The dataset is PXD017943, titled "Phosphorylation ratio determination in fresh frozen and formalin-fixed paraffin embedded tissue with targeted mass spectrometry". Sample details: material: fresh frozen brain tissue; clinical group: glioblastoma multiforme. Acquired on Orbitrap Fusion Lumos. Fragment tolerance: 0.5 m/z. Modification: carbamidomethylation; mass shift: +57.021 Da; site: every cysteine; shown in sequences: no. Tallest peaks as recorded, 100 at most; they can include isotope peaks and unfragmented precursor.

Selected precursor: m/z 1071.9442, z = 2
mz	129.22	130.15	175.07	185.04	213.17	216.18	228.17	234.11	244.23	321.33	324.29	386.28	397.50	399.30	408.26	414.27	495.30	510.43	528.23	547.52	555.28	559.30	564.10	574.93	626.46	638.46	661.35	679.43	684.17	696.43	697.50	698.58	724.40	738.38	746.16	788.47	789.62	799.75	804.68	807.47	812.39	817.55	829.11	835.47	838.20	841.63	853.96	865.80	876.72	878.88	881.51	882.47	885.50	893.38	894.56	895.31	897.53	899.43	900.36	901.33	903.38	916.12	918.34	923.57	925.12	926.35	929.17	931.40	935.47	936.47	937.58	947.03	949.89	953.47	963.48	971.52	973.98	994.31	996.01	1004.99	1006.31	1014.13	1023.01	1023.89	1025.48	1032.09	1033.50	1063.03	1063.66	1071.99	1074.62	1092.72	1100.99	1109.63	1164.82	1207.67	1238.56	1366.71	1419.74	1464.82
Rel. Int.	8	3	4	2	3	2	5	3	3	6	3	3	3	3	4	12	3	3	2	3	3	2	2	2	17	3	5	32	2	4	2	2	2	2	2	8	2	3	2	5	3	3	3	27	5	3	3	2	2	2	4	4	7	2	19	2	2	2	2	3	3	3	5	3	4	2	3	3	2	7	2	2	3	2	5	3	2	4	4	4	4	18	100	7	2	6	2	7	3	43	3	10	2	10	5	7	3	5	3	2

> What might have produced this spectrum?
AGEPDGES(ph)LDEQPSSSSSKR (99%)

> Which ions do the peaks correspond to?
129.22 b2, 638.46 b7-H2O, 738.38 y7, 788.47 y15-H3PO4(2+), 817.55 y8-H2O, 835.47 y8, 894.56 y17-H3PO4(2+), 918.34 b9-H2O, 936.47 b9, 937.58 b9 isotope, 953.47 b10-H3PO4, 963.48 y9, 1023.01 parent-H3PO4(2+), 1033.50 b10-H2O, 1074.62 y10-H2O, 1092.72 y10, 1207.67 y11

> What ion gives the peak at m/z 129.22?
The ion b2 accounts for m/z 129.22: the first 2 residues (AG), charge 1+.

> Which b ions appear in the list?
b2 and b9.

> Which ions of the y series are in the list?
y7, y8, y9, y10 and y11.